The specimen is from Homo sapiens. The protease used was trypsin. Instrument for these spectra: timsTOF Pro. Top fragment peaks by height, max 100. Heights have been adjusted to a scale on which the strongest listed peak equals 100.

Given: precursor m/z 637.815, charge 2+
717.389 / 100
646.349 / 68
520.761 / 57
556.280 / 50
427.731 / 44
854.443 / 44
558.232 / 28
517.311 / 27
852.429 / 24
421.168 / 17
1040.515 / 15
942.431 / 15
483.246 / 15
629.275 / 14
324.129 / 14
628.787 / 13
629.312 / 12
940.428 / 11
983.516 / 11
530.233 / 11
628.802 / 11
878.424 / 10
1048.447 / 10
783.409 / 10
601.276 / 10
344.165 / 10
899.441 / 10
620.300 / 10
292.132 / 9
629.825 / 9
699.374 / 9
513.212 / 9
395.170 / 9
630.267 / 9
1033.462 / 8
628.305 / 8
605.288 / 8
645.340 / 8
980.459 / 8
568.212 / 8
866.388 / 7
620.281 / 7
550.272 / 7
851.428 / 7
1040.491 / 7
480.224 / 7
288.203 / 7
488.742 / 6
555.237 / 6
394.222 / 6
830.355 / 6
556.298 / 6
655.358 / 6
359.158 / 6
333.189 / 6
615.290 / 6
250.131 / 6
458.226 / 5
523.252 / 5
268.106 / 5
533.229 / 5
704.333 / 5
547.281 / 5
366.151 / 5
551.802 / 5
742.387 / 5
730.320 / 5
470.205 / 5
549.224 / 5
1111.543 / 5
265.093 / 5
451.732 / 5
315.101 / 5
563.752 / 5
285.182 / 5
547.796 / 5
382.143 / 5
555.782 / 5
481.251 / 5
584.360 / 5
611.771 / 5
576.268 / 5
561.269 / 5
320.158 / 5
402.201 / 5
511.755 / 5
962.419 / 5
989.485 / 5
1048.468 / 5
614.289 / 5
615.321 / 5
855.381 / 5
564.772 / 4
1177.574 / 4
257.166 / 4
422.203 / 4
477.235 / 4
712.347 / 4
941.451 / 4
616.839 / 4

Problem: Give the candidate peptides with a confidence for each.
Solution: YAGEHAEAIASR (0.99)

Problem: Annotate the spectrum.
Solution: y7 = 717.39 | y6 = 646.35 | y10²⁺ = 520.76 | y11²⁺ = 556.28 | y8²⁺ = 427.73 | y8 = 854.44 | b5 = 558.23 | y5 = 517.31 | b4 = 421.17 | y10 = 1040.52 | b9 = 942.43 | y9-H2O²⁺ = 483.25 | b6 = 629.28 | internal-GEH = 324.13 | precursor-H2O²⁺ = 628.80 | a6 = 601.28 | b3 = 292.13 | y7-H2O = 699.37 | internal-AGEH = 395.17 | y3 = 333.19 | y11-H2O²⁺ = 547.28 | y11 = 1111.54 | y10-H2O²⁺ = 511.76

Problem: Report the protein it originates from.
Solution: Spectrin beta chain, non-erythrocytic 4 (SPTBN4, Q9H254), residues 1905 to 1916.

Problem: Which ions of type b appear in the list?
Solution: b3, b4, b5, b6 and b9.

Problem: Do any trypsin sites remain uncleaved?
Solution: It has none.

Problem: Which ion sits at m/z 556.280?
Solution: Ion: y11²⁺. m/z: 556.280. Corresponds to the last 11 residues (AGEHAEAIASR), charge 2+.